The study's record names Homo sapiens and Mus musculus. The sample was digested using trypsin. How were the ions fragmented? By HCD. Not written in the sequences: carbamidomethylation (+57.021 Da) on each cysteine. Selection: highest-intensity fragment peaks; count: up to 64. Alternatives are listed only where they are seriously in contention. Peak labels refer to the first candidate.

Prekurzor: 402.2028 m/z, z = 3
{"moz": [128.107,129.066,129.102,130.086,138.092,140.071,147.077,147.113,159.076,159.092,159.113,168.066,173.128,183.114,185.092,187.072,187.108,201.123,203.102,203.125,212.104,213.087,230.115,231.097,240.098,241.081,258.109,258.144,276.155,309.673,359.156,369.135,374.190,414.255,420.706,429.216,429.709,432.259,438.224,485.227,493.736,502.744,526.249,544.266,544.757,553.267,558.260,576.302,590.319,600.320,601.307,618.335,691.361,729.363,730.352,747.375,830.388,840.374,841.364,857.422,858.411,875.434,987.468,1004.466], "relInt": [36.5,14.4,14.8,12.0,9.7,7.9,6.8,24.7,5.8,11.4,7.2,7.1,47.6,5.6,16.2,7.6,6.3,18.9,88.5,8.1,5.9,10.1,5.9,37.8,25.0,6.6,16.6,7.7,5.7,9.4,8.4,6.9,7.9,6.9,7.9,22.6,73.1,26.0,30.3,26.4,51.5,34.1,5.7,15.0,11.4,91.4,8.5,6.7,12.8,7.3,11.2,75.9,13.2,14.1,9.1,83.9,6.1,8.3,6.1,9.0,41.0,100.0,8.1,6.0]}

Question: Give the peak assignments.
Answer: y1-H2O (129.102), y1-NH3 (130.086), y1 (147.113), immonium W (159.092), a2 (173.128), b2-H2O (183.114), b2 (201.123), int TE-CO (203.102), int TE-H2O (213.087), int EQ-CO (230.115), int TE (231.097), int EQ-H2O (240.098), int EQ (258.109), y2-H2O (258.144), y2 (276.155), y4^2 (309.673), int TEQ (359.156), y5^2 (374.190), y6-H2O^2 (429.216), y6-NH3^2 (429.709), y3 (432.259), y6^2 (438.224), y7-H2O^2 (493.736), y7^2 (502.744), y8-H2O^2 (544.266), y8-NH3^2 (544.757), y8^2 (553.267), y4-H2O (600.320), y4-NH3 (601.307), y4 (618.335), y5-H2O (729.363), y5-NH3 (730.352), y5 (747.375), y6-H2O (857.422), y6-NH3 (858.411), y6 (875.434), y7 (1004.466)

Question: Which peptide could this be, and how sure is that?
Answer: VTEQEWREK (prob. 99%)

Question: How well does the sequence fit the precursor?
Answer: The expected m/z is 402.2034, making the error -1.5 ppm.

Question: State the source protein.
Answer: Clathrin light chain B (CLTB, P09497, Homo sapiens), residues 123 to 131; number of other genes with the same peptide: 1.

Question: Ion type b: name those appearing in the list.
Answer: b2.